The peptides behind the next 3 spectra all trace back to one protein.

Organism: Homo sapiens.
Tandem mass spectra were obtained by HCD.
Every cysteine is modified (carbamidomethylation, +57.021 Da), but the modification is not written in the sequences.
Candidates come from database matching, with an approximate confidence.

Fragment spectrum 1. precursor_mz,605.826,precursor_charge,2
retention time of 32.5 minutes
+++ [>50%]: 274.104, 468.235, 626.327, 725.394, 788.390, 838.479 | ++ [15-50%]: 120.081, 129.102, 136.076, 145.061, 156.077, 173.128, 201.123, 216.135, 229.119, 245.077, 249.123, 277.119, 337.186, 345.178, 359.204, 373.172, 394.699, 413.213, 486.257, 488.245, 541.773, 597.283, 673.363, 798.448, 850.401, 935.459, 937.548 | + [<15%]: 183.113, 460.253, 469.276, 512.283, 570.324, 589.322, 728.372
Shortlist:
  SGEVLVNVKEH [99%]
Fragment ions:
274.104 → b3
725.394 → y6
838.479 → y7
626.327 → y5
373.172 → b4
229.119 → internal-EV
201.123 → internal-EV-CO
156.077 → y1
413.213 → y3
145.061 → b2
486.257 → b5
345.178 → a4
937.548 → y8
512.283 → y4
469.276 → y8 2+

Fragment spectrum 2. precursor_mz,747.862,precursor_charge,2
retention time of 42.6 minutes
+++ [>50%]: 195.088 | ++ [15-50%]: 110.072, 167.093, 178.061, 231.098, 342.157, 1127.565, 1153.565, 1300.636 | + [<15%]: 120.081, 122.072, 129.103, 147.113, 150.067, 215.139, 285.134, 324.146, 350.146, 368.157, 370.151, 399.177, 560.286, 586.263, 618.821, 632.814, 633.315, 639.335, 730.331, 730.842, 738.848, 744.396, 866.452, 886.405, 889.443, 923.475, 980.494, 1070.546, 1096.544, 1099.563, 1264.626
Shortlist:
  GHFGPINSVAFHPD [99%]
Fragment ions:
195.088 → b2
231.098 → y2
342.157 → b3
110.072 → immonium H
1153.565 → y11
1300.636 → y12
1127.565 → b11
167.093 → a2
1264.626 → b12
399.177 → b4
368.157 → y3
1096.544 → y10
324.146 → b3-H2O
980.494 → b10
586.263 → y5
886.405 → y8
120.081 → immonium F
633.315 → b12 2+ isotope
285.134 → internal-HF
350.146 → y3-H2O
632.814 → b12 2+
1099.563 → a11
738.848 → precursor-H2O 2+

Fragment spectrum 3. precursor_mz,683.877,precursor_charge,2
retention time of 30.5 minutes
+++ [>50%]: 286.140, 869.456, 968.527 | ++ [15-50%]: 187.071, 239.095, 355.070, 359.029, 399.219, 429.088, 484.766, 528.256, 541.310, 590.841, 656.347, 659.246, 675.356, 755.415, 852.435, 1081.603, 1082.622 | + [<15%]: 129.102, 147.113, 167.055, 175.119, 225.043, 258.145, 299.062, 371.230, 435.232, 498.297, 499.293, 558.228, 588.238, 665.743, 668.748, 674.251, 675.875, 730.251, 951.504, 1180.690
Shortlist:
  GEVLVNVKEHSR [99%]
Fragment ions:
869.456 → y7
286.140 → b3
968.527 → b9
656.347 → y5
399.219 → b4
541.310 → y9 2+
187.071 → b2
528.256 → y4
1081.603 → y9
590.841 → y10 2+
755.415 → y6
852.435 → y7-NH3
484.766 → b9 2+
675.356 → precursor-NH3 2+
175.119 → y1
951.504 → b9-NH3
435.232 → y7 2+
1180.690 → y10
371.230 → a4
498.297 → b5
258.145 → a3

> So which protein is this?
Eukaryotic translation initiation factor 3 subunit I (EIF3I, Q13347).

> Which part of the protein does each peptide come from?
SGEVLVNVKEH (177-187), GEVLVNVKEHSR (178-189), GHFGPINSVAFHPD (283-296).

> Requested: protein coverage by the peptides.
Sequence coverage: 27/325 residues, 8%.